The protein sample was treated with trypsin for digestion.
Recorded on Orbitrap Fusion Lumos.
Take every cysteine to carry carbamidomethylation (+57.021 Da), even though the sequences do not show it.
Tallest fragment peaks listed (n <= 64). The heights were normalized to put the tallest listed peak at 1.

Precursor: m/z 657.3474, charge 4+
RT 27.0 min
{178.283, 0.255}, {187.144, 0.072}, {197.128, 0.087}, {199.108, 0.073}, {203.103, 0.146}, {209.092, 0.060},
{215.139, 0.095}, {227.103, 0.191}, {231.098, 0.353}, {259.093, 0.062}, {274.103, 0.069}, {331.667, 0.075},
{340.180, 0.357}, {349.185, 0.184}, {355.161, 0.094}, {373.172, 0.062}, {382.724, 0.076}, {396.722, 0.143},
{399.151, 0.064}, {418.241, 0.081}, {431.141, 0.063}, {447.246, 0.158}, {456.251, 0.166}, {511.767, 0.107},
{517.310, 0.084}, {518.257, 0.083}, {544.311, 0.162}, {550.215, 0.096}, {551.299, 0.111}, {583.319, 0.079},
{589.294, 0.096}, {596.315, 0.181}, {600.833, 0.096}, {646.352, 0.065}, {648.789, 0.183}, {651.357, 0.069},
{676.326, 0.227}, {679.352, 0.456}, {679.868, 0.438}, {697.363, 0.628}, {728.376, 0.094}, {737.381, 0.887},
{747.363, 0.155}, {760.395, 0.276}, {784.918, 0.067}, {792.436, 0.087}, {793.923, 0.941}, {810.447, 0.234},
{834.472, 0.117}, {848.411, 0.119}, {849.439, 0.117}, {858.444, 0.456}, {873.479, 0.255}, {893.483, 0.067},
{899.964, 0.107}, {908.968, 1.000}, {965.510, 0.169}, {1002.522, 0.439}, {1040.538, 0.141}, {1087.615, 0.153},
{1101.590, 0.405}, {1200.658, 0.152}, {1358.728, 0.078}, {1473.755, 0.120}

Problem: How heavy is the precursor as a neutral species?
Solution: Evaluating 4 × (m/z − 1.00728) gives 2625.360 Da.

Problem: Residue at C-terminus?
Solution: K (lysine).

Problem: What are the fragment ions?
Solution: y3 +RDK (418.241), y4 +V (517.310), y5 +E (646.352), y6 +N (760.395), y7 +I (873.479), y8 +E (1002.522), y9 +V (1101.590), y9²⁺ (551.299), y10 +V (1200.658), y10²⁺ (600.833), y11²⁺ +T (651.357), y12 +G (1358.728), y12²⁺ (679.868), y13 +D (1473.755), y13²⁺ (737.381), y14²⁺ +I (793.923), y15²⁺ +E (858.444), y16²⁺ +T (908.968), y17²⁺ +I (965.510), b6 (596.315), b7 +T (697.363), b7²⁺ (349.185), b8 +I (810.447), b9²⁺ +T (456.251), b10 +E (1040.538), y13-H2O²⁺ (728.376), y14-H2O²⁺ (784.918), y15-H2O²⁺ (849.439), y16-H2O²⁺ (899.964), b7-H2O (679.352), b7-H2O²⁺ (340.180), b8-H2O (792.436), b8-H2O²⁺ (396.722), b9-H2O (893.483), b9-H2O²⁺ (447.246), b10-H2O²⁺ (511.767), TI-CO internal (187.144), TI-H2O internal (197.128), TE-CO internal (203.103), TI internal (215.139), TE internal (231.098), DGT internal (274.103), DGTV internal (373.172), PKGQAT internal (583.319)

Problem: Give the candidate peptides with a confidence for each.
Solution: NPKGQATITEIDGTVVEINEVRDK (99%)

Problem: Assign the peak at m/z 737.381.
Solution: The peak at m/z 737.381 is assigned to y13²⁺, which represents the last 13 residues (DGTVVEINEVRDK), charge 2+.

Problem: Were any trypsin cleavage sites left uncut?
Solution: missed=2; after K3 and R22.

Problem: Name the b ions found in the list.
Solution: b6, b7, b8, b9 and b10.